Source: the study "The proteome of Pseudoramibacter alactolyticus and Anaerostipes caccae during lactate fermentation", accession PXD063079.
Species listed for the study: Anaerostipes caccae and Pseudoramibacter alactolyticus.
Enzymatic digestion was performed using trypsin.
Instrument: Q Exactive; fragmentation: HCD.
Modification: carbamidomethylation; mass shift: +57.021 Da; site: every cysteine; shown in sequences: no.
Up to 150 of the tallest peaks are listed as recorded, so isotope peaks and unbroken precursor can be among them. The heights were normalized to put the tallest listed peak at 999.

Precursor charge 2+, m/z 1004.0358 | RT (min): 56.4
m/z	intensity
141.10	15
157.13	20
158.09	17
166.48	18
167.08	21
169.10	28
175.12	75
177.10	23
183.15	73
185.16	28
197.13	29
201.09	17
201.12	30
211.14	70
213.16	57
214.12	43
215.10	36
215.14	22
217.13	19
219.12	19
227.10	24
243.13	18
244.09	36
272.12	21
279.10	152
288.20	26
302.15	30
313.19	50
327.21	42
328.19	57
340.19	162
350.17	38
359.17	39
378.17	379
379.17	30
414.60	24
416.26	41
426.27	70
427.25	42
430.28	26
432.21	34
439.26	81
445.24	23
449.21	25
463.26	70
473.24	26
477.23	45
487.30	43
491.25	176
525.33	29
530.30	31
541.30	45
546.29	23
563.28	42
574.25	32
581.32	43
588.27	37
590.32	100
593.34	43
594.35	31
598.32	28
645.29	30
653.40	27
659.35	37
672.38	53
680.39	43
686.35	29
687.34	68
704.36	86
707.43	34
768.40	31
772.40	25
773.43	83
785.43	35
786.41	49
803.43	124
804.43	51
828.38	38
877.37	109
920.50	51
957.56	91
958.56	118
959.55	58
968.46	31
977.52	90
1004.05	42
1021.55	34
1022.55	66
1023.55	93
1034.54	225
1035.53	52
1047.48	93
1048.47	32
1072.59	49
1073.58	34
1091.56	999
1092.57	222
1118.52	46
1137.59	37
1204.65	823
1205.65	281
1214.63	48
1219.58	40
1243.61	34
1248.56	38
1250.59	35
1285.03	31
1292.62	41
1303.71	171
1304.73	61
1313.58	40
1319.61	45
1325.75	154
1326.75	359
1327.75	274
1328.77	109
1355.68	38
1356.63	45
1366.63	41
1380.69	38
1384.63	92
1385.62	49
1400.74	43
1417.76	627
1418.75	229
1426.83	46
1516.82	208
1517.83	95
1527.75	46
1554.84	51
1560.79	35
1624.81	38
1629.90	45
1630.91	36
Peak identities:
y1-NH3	158.09
y1	175.12
internal-VL-CO	185.16
internal-VL	213.16
internal-VN	214.12
internal-DV	215.10
b2	279.10
y2	288.20
internal-VNV	313.19
internal-LVN	327.21
internal-DVL	328.19
a3	350.17
b3	378.17
b3 iso1	379.17
y4	416.26
internal-VLVN	426.27
internal-DVLV	427.25
a4	463.26
b4-H2O	473.24
y5	487.30
b4	491.25
y12++	546.29
b5	590.32
y7	672.38
b6-H2O	686.35
b6-NH3	687.34
b6	704.36
y8	773.43
b7-H2O	785.43
b7-NH3	786.41
b7	803.43
b7 iso1	804.43
y9	920.50
y10	977.52
y11	1034.54
y12	1091.56
y12 iso1	1092.57
y13	1204.65
y13 iso1	1205.65
y14	1303.71
y15-NH3	1400.74
y15	1417.76
y15 iso1	1418.75
y16	1516.82
y16 iso1	1517.83
y17	1629.90
y17 iso1	1630.91
Match: YDVLVNVIGGGFTGQAGAIR
Estimated confidence: 0.99
Modifications: none | Formula: C90H143N25O27 | Calculated mass: 2006.0585 Da | Error: -0.7 ppm | Matched intensity: 59% | Source protein: Small ribosomal subunit protein uS9 (rpsI, B0MGX6) | Species: Anaerostipes caccae | Residues whose order the peaks leave open: Y1-D2, G14-Q15, G17-A18